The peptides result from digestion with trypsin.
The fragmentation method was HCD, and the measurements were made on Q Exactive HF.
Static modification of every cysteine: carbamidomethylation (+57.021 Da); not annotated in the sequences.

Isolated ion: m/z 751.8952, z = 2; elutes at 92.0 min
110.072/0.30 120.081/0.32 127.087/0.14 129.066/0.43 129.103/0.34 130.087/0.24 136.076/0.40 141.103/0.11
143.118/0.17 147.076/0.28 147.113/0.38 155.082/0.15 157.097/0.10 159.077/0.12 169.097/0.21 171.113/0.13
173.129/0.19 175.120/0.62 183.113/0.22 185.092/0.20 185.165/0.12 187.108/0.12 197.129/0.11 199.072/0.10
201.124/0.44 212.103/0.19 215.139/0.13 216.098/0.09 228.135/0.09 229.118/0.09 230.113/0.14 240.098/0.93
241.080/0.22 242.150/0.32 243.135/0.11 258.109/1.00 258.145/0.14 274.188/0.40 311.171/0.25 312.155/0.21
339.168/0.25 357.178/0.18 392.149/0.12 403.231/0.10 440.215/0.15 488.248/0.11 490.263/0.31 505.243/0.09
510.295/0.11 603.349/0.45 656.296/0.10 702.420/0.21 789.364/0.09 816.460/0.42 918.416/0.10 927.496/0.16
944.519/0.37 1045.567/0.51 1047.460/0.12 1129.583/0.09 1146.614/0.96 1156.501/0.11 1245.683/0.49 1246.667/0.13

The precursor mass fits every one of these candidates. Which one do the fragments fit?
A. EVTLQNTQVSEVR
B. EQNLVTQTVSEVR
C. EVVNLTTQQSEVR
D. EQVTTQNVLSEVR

D

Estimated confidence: almost certain
Interpreted peaks: 258.11 (b2), 1146.61 (y10), 240.10 (b2-H2O), 175.12 (y1), 1045.57 (y9), 1245.68 (y11), 603.35 (y5), 201.12 (internal VT), 816.46 (y7), 274.19 (y2), 944.52 (y8), 490.26 (y4), 339.17 (b3-H2O), 241.08 (b2-NH3), 183.11 (internal VT-H2O), 702.42 (y6), 173.13 (internal VT-CO), 357.18 (b3), 927.50 (y8-NH3), 440.22 (b4-H2O), 230.11 (a2), 403.23 (y3), 228.14 (internal QV), 229.12 (internal EV), 1129.58 (y10-NH3)